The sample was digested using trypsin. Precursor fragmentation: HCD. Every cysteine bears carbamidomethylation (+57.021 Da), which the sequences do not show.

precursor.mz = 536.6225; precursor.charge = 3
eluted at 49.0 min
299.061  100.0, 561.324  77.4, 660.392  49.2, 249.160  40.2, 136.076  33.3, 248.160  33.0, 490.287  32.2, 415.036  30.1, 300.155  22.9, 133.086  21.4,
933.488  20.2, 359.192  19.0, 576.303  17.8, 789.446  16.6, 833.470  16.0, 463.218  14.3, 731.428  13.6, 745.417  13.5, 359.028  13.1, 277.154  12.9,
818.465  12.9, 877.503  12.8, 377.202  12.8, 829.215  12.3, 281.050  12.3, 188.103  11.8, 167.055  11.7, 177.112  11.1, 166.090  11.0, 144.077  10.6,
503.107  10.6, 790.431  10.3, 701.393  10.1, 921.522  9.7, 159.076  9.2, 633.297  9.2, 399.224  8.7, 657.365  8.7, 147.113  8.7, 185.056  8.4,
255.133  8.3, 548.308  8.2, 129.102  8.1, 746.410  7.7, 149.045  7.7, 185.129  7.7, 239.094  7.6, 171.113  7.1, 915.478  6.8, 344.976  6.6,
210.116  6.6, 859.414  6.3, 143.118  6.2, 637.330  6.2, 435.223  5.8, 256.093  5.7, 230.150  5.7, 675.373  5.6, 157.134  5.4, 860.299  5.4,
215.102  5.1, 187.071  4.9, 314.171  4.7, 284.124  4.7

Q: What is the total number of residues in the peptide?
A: Its length is 15 residues.

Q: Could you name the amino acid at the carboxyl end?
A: That is lysine (K).

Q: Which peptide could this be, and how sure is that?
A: {"YLN(+0.98)ALVDSAVALETK": 0.99}

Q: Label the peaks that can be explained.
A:
| m/z | ion |
|---|---|
| 129.102 | y1-H2O |
| 136.076 | Imm-Y |
| 143.118 | internal AV-CO |
| 147.113 | y1 |
| 157.134 | internal AL-CO |
| 159.076 | internal SA |
| 171.113 | internal AV |
| 185.129 | internal AL |
| 187.071 | internal N(+0.98)A |
| 215.102 | internal VD |
| 230.150 | y2-H2O |
| 248.160 | y2 |
| 249.160 | a2 |
| 277.154 | b2 |
| 300.155 | internal LN(+0.98)A |
| 314.171 | internal ALE |
| 359.192 | y3-H2O |
| 377.202 | y3 |
| 399.224 | internal N(+0.98)ALV |
| 435.223 | a4 |
| 463.218 | b4 |
| 490.287 | y4 |
| 548.308 | a5 |
| 561.324 | y5 |
| 576.303 | b5 |
| 657.365 | b6-H2O |
| 660.392 | y6 |
| 675.373 | b6 |
| 731.428 | y7 |
| 818.465 | y8 |
| 859.414 | b8-H2O |
| 915.478 | y9-H2O |
| 933.488 | y9 |

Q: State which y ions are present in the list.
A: y1, y2, y3, y4, y5, y6, y7, y8 and y9.

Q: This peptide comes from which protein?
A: HAUS augmin-like complex subunit 1 (HAUS1, Q96CS2), residues 94 to 108.

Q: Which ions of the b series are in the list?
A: b2, b4, b5 and b6.

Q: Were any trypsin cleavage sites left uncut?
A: No.